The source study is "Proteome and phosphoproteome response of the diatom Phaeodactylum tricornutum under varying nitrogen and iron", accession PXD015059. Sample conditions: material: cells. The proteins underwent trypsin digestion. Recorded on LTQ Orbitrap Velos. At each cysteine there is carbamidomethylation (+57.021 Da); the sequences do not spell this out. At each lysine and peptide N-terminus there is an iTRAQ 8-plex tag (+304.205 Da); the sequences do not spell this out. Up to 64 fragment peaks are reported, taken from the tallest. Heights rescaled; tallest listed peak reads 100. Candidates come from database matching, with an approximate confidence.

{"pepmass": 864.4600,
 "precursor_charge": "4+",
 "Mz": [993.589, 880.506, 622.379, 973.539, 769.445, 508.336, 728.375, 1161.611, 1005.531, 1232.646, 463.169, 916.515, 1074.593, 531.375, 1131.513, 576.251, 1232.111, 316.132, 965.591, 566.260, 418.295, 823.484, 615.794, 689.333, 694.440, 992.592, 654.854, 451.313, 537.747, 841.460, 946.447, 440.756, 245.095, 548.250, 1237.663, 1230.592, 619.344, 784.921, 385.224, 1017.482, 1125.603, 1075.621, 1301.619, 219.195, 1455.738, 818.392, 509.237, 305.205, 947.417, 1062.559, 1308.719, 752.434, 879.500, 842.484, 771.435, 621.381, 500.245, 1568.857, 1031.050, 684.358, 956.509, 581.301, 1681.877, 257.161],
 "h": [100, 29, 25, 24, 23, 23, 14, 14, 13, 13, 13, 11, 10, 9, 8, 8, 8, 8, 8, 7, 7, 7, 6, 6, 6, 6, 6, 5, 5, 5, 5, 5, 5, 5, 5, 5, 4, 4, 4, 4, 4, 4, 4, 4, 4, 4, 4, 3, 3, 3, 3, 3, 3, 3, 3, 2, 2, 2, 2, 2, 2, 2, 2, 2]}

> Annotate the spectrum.
int. PM[+15.9949] 245.095
int. PM[+15.9949]A 316.132
y4++ 385.224
b1 418.295
y1 451.313
int. PM[+15.9949]AM[+15.9949] 463.169
y2 508.336
b2 531.375
int. PM[+15.9949]AM[+15.9949]I 576.251
y8++ 581.301
y3 622.379
int. PM[+15.9949]AM[+15.9949]II 689.333
b3 694.440
y4-NH3 752.434
y4 769.445
b4 823.484
b5 880.506
y5 916.515
y6-NH3 956.509
a6 965.591
y6 973.539
b6 993.589
y7 1074.593
y8 1161.611
y9 1232.646
b8 1237.663
b9 1308.719
b10 1455.738
b11 1568.857

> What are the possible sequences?
LLYEGIPM[+15.9949]AM[+15.9949]IIEQAGGVASTGFFNGK, firm

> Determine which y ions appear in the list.
y1, y2, y3, y4, y5, y6, y7, y8 and y9.

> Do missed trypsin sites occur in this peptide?
No missed sites.